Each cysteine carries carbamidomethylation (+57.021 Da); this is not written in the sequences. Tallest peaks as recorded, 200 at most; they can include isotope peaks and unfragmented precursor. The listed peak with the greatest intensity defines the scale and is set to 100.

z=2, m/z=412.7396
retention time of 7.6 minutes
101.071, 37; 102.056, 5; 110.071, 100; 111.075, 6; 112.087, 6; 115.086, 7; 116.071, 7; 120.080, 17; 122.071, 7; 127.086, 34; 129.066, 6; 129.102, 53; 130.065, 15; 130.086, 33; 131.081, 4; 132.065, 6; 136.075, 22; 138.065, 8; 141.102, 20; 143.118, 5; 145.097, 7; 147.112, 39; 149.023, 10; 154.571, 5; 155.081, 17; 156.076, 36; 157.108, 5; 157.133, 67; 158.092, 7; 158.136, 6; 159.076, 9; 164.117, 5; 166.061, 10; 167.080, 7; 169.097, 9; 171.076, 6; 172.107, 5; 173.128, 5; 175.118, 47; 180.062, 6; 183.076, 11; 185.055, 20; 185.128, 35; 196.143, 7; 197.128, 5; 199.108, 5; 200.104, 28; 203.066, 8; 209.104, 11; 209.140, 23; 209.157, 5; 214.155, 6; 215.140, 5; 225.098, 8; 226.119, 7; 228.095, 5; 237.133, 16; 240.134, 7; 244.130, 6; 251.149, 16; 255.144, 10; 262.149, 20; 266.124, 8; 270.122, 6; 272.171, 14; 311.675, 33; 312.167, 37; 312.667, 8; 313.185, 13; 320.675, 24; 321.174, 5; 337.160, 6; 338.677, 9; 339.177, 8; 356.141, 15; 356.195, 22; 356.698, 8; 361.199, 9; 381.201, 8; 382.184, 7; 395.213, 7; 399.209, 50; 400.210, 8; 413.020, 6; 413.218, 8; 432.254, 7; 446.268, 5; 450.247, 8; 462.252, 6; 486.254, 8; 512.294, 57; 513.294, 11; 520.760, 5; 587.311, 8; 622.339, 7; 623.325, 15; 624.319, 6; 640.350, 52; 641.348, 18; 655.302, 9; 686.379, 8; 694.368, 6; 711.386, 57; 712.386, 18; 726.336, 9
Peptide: IAQIHSR
Match confidence: 0.99
Mass error: -2.2 ppm | Explained intensity: 54% | Cleavages seen: 6 of 6 | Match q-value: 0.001 | Measured neutral mass: 823.465 Da
Matched peaks:
- immonium Q, 101.07
- immonium H, 110.07
- immonium H isotope, 111.08
- immonium R-NH3, 112.09
- y1-H2O, 157.11
- a2, 157.13
- y1-NH3, 158.09
- a2 isotope, 158.14
- int(AQ-CO), 172.11
- y1, 175.12
- b2, 185.13
- int(AQ), 200.10
- int(HS), 225.10
- int(IH), 251.15
- y2, 262.15
- y5-H2O^2, 311.68
- y5-NH3^2, 312.17
- y5-NH3^2 isotope, 312.67
- b3, 313.19
- y5^2, 320.68
- y5^2 isotope, 321.17
- y6^2, 356.20
- y6^2 isotope, 356.70
- y3-H2O, 381.20
- y3-NH3, 382.18
- y3, 399.21
- y3 isotope, 400.21
- int(AQIH), 450.25
- y4, 512.29
- y4 isotope, 513.29
- y5-H2O, 622.34
- y5-NH3, 623.33
- y5, 640.35
- y5 isotope, 641.35
- y6-NH3, 694.37
- y6, 711.39
- y6 isotope, 712.39

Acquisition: Proteolysis was carried out with trypsin. MS instrument: Q Exactive | fragmentation: HCD.